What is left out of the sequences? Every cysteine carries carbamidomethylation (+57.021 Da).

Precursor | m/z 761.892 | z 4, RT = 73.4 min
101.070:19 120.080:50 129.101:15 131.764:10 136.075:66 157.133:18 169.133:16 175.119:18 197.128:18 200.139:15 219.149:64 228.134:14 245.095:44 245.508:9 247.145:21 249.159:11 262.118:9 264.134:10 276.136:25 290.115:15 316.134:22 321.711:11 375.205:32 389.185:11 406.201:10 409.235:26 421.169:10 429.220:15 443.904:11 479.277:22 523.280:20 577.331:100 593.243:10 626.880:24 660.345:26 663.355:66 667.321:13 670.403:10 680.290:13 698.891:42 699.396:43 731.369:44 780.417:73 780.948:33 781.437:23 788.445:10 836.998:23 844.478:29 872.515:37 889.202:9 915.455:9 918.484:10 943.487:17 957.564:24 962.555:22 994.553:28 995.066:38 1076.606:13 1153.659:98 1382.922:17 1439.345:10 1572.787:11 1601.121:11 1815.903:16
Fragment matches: 175.119 (y(1)), 409.235 (y(3)), 523.280 (y(4)), 660.345 (y(5)), 731.369 (y(6)), 479.277 (y(8)^2), 1153.659 (y(10)), 577.331 (y(10)^2), 626.880 (y(11)^2), 698.891 (y(13)^2), 780.417 (y(14)^2), 663.355 (y(18)^3), 247.145 (b(2)), 375.205 (b(3)), 667.321 (b(5)), 219.149 (a(2)), 169.133 (internal VP-CO), 197.128 (internal VP), 245.095 (internal PM[Oxidation]), 276.136 (internal FQ), 316.134 (internal PM[Oxidation]A), 406.201 (internal YEL), 429.220 (internal PM[Oxidation]AL), 101.070 (immonium Q), 120.080 (immonium F), 136.075 (immonium Y), 699.396 (y(13)^2+i)
Proposed peptide: VFQYELYNPM[Oxidation]ALYGSVPVLLAHNPHR
Probability correct: 99%
Intensity explained: 63%
Backbone bonds with an ion: 14 of 25
Protein match: Neutral alpha-glucosidase AB (GANAB, Q14697)
Location: 284-309

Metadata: Source species: Homo sapiens. Fragmentation used: HCD.